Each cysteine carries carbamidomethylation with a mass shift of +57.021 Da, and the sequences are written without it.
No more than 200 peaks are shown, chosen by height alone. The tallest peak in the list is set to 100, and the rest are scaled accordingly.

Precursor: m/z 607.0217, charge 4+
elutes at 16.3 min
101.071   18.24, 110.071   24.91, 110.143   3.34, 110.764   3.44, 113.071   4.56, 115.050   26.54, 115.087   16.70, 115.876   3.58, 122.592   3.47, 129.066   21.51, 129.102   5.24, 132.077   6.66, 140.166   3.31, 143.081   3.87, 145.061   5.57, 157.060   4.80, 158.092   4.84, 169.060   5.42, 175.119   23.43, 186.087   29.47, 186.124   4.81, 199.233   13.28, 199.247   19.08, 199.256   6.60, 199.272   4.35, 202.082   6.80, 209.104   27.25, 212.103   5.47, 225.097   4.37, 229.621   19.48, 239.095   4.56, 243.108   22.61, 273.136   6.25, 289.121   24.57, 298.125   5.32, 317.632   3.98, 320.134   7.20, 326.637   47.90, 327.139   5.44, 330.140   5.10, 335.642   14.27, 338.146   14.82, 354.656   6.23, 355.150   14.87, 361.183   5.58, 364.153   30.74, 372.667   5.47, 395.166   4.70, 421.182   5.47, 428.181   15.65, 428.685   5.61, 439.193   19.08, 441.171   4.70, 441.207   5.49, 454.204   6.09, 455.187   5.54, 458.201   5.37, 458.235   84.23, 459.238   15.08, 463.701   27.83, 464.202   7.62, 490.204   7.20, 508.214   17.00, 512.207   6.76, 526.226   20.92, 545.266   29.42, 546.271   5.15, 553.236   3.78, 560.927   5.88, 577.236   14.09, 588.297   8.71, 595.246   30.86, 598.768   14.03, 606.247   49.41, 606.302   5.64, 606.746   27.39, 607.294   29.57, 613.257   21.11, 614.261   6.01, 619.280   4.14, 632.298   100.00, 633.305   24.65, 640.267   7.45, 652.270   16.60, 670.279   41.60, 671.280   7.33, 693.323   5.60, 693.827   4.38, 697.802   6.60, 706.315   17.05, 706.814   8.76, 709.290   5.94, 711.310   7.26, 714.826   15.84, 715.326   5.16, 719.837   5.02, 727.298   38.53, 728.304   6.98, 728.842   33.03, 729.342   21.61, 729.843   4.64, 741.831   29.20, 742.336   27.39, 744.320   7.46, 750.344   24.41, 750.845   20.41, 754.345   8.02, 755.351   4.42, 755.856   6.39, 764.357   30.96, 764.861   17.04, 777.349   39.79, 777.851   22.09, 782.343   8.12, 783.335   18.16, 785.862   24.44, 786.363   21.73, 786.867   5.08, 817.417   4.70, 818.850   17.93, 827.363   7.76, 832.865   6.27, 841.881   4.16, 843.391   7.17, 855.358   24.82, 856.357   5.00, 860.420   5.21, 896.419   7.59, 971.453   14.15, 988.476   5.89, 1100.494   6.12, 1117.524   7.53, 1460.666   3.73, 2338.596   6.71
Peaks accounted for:
Q immonium: 101.071
H immonium: 110.071
GG internal: 115.050
AA-CO internal: 115.087
AA internal: 143.081
SG internal: 145.061
y1-NH3: 158.092
y1: 175.119
GQ internal: 186.087
SGG internal: 202.082
b2: 209.104
SH internal: 225.097
y4^2+: 229.621
GGQ internal: 243.108
y5^2+: 273.136
b6-H2O^2+: 298.125
b3-H2O: 320.134
b7-H2O^2+: 326.637
b7-H2O^2+ iso1: 327.139
SGGQ internal: 330.140
b7^2+: 335.642
b3: 338.146
b8-H2O^2+: 355.150
y3: 361.183
b8^2+: 364.153
HEQ internal: 395.166
b4-H2O: 421.182
b9^2+: 428.181
b9^2+ iso1: 428.685
b4: 439.193
SSHE internal: 441.171
y4-NH3: 441.207
b10-NH3^2+: 455.187
y4: 458.235
y4 iso1: 459.238
b10^2+: 463.701
b10^2+ iso1: 464.202
b5-H2O: 508.214
b5: 526.226
y5: 545.266
y5 iso1: 546.271
b6-H2O: 595.246
b6: 613.257
b6 iso1: 614.261
y11-NH3^2+: 619.280
y6: 632.298
y6 iso1: 633.305
b7-H2O: 652.270
b7: 670.279
b7 iso1: 671.280
y13-NH3^2+: 706.315
y13-NH3^2+ iso1: 706.814
b8-H2O: 709.290
y13^2+: 714.826
y13^2+ iso1: 715.326
b8: 727.298
b8 iso1: 728.304
y14-NH3^2+: 741.831
y14-NH3^2+ iso1: 742.336
y14^2+: 750.344
y14^2+ iso1: 750.845
y15-NH3^2+: 777.349
y15-NH3^2+ iso1: 777.851
b16^2+: 783.335
y15^2+: 785.862
y15^2+ iso1: 786.363
y15^2+ iso2: 786.867
b17^2+: 818.850
a9: 827.363
y8-NH3: 843.391
b9: 855.358
b9 iso1: 856.357
y8: 860.420
y9-NH3: 971.453
y9: 988.476
y10-NH3: 1100.494
y10: 1117.524
Proposed sequence: HAETSSGGQAASSHEQAR[+0.9840]SSPGER
Probability correct: 99%
Elemental formula: C94H149N35O41; Precursor mass error: -3.0 ppm; Backbone bonds with an ion: 19 of 23; Source protein: Filaggrin (FLG, P20930); Taxon: Homo sapiens; Order not shown by the fragments: H1-A2, S12-H14, G22-E23

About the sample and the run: Taxon: Homo sapiens. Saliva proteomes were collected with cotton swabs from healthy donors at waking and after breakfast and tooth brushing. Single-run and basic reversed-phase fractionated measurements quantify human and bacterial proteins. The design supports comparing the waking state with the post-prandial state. Sample details: material: saliva; clinical group: healthy; fraction: 8. Ions fragmented via HCD.